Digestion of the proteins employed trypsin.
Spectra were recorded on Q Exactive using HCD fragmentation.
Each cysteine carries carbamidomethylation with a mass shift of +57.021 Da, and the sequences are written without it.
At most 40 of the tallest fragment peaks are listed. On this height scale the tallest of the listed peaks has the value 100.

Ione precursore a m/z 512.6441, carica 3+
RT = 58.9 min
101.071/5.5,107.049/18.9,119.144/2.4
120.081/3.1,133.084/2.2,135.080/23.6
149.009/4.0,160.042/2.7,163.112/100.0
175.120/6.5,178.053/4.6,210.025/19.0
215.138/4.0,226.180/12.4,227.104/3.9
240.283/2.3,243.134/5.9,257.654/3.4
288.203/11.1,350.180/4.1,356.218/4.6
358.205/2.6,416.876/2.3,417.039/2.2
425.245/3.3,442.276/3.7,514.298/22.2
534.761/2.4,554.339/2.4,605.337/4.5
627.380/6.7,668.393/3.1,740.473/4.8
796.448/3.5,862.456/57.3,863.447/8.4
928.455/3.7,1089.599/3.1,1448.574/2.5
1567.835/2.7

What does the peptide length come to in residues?
Residue count: 13.

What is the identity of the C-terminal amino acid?
Arginine, written R.

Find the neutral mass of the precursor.
In daltons, 1534.910, from (m/z − 1.00728) × 3.

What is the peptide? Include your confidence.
{"LELIAQQLLPEIR": "99%"}

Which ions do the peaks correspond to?
101.071: Imm-Q
175.120: y1
215.138: a2
243.134: b2
257.654: y4²⁺
288.203: y2
356.218: b3
514.298: y4
627.380: y5
668.393: b6
740.473: y6
796.448: b7

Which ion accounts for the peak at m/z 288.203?
m/z 288.203 is due to y2, that is, the last 2 residues (IR), charge 1+.

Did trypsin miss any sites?
There are none.

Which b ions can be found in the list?
b2, b3, b6 and b7.